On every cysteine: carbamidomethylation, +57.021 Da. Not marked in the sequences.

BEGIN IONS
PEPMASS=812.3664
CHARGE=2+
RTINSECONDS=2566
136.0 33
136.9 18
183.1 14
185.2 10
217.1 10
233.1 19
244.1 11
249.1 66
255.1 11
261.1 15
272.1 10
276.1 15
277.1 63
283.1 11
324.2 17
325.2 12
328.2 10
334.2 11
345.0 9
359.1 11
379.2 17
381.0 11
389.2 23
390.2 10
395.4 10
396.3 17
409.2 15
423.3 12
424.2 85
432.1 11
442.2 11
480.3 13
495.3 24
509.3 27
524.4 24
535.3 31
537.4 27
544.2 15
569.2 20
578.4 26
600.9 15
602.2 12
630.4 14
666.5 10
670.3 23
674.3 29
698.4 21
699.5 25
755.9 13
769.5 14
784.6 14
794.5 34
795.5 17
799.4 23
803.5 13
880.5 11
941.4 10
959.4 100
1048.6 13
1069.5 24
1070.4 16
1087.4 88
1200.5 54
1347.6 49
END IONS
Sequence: LYFLQCETCHSR[Label:13C(6)15N(4)]
Conf.: secure
Modifications: a heavy SILAC label on R12 | Molecular formula: C63[13C]6H104N16[15N]4O21S2 | Calculated mass: 1622.7209 Da | Mass error: -1.6 ppm | Cleavages seen: 11 of 11 | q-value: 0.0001 | Protein's organism: Homo sapiens
Peak labels:
y7	959.4
y8	1087.4
b3	424.2
a2	249.1
b2	277.1
y9	1200.5
y10	1347.6
imm(Y)	136.0
y8-H2O++	535.3
y10++	674.3
a4	509.3
b4	537.4
y8-H2O	1069.5
y6	799.4
y5	670.3
y4	569.2
a3	396.3
y9++	600.9
y3	409.2
y8++	544.2
y7++	480.3
y11++	755.9
p-H2O++	803.5
y2-NH3	255.1
y1	185.2
y7-H2O	941.4
y2	272.1

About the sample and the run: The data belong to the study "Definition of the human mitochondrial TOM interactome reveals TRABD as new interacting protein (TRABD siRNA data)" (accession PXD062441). Biological source: Homo sapiens. SILAC-labelled HEK293 Flp-In T-REx cells, siRNA knockdown for 72 h, equal lysate amounts mixed, urea lysis, reduction/alkylation, tryptic in-solution digestion; Vanquish Neo UHPLC coupled to Orbitrap Ascend Tribrid. The sample: strain: HEK293 Flp-In T-REx; material: whole cell lysate; medium: SILAC DMEM high glucose with 10% dialyzed FBS; time: 72 h after siRNA transfection; silac mix: TRABD siRNA versus non-targeting siRNA. Digested with trypsin. The fragmentation method was HCD, and the measurements were made on Orbitrap Ascend. Fragment masses are of low resolution, good to about 0.5 m/z.